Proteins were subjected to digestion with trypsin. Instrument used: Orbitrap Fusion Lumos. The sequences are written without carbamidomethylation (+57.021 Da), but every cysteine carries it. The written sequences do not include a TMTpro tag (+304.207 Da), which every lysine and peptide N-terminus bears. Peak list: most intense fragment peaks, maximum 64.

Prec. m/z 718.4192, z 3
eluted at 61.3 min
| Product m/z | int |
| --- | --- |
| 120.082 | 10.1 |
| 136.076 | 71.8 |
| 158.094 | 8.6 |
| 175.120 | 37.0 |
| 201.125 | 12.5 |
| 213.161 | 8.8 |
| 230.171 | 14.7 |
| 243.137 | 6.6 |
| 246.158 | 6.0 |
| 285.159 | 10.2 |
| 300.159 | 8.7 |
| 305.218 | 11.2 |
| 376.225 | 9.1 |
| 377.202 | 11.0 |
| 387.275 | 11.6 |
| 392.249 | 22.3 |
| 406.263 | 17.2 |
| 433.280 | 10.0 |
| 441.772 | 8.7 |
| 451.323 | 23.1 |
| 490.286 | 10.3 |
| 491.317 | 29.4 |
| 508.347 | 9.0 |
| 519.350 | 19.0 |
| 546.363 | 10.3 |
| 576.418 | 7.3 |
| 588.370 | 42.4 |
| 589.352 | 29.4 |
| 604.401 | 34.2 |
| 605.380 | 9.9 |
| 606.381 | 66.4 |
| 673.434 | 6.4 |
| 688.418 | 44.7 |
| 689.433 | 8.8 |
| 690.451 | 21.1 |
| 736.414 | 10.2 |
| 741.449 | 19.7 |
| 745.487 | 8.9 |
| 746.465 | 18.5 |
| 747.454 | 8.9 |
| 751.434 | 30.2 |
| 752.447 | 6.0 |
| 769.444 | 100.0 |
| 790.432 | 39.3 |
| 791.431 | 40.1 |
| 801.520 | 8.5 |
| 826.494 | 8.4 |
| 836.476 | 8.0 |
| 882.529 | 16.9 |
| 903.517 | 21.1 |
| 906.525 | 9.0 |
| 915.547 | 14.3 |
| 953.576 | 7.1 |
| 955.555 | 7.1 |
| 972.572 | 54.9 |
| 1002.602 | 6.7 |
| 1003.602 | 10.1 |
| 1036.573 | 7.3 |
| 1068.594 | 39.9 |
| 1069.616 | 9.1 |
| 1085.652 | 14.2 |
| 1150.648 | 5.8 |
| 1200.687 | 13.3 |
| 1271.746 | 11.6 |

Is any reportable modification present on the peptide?
Modifications to report: none.

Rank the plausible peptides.
TISYIADIGNIVVLMAR (confident)

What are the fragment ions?
136.076 imm(Y); 158.094 y1-NH3; 175.120 y1; 201.125 internal IS; 213.161 internal IV; 246.158 y2; 285.159 internal IGN; 300.159 internal IAD; 305.218 cleaved tag; 377.202 y3; 406.263 b1; 490.286 y4; 519.350 b2; 588.370 b3-H2O; 589.352 y5; 606.381 b3; 688.418 y6; 741.449 a4; 751.434 b4-H2O; 769.444 b4; 882.529 b5; 915.547 y8; 953.576 b6; 955.555 y9-NH3; 972.572 y9; 1068.594 b7; 1085.652 y10; 1200.687 y11

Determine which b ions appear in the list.
b1, b2, b3, b4, b5, b6 and b7.